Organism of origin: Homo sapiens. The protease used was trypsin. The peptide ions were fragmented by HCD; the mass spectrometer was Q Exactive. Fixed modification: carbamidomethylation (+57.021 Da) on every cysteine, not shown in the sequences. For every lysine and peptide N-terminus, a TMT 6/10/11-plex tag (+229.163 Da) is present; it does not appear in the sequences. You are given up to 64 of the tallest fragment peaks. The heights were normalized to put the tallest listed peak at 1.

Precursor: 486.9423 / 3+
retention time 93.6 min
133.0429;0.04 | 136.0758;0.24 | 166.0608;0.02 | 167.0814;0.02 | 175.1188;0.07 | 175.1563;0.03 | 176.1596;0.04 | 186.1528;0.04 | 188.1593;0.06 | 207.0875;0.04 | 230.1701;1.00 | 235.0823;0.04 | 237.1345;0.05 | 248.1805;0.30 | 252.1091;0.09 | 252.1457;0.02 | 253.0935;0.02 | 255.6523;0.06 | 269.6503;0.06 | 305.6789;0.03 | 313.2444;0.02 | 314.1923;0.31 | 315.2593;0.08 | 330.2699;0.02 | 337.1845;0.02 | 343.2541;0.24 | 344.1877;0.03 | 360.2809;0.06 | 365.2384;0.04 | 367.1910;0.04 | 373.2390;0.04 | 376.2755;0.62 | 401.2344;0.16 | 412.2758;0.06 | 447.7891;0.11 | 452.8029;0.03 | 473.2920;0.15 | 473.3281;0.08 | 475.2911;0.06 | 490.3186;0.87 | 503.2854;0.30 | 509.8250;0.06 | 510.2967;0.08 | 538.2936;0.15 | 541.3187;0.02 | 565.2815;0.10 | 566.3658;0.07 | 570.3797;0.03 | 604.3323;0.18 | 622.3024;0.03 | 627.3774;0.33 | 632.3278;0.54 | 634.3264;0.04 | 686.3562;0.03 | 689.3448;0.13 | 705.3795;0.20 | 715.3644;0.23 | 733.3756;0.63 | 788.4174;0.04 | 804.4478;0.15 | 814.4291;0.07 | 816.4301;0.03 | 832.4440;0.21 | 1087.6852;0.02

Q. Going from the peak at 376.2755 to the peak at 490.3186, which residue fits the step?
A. Here the gap is 114.0431, a match for asparagine (N) with its residue mass of 114.0429.

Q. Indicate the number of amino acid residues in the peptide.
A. Length: 8 residues.

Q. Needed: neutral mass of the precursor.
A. It comes to 1457.805 Da, via (m/z − 1.00728) × 3.

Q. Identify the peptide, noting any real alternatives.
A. LCETVHNK (prob. 99%)

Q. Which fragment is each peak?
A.
mz,ion
230.1701,intact tag
490.3186,y2
733.3756,b4
376.2755,y1
632.3278,b3
627.3774,y3
314.1923,y3²⁺
503.2854,b2
343.2541,b1
715.3644,b4-H2O
832.4440,b5
705.3795,a4
604.3323,a3
473.2920,y2-NH3
804.4478,a5
252.1091,int(HN)
315.2593,a1
814.4291,b5-H2O
475.2911,a2
237.1345,int(VH)
133.0429,imm. C(cam)
305.6789,y3-NH3²⁺